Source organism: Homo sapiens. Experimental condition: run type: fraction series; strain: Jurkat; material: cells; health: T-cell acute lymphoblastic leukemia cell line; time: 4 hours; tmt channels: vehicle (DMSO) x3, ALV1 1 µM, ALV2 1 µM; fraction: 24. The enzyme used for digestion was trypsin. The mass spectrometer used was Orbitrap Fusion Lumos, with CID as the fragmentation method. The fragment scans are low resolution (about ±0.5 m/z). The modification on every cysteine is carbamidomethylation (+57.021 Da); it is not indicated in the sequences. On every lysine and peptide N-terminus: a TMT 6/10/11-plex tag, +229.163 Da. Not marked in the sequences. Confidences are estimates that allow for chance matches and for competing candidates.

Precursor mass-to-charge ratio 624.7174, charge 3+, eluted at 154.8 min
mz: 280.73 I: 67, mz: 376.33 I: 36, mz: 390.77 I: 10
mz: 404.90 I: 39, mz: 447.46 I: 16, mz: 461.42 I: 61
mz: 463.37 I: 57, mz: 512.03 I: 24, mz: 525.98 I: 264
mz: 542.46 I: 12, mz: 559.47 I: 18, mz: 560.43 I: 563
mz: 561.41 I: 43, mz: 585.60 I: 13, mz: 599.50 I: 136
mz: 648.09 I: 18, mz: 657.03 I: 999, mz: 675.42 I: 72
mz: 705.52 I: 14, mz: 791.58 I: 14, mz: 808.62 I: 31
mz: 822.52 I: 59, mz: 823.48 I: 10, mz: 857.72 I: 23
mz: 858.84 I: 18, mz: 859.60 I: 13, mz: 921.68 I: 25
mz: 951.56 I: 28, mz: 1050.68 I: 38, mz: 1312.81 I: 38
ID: RPVLLIEFDPSK (0.99)
PTMs: only the fixed ones; Formula: C82[13C]8H148N18[15N]2O22; Theoretical neutral mass: 1871.1286 Da; Precursor mass error: +0.9 ppm; Explained intensity: 93%; Bonds covered: 7 of 11; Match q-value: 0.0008; From protein: DNA repair endonuclease XPF (ERCC4, Q92889); Neutral mass: 1871.130 Da; Residues the ladder does not order: R1-L5
Peak labels: 280.73 y3 2+, 376.33 y1, 404.90 b5 2+, 461.42 b6 2+, 463.37 y2, 525.98 b7 2+, 560.43 y3, 561.41 y3 iso1, 599.50 b8 2+, 657.03 b9 2+, 675.42 y4, 808.62 b5, 822.52 y5, 823.48 y5 iso1, 921.68 b6, 951.56 y6, 1050.68 b7, 1312.81 b9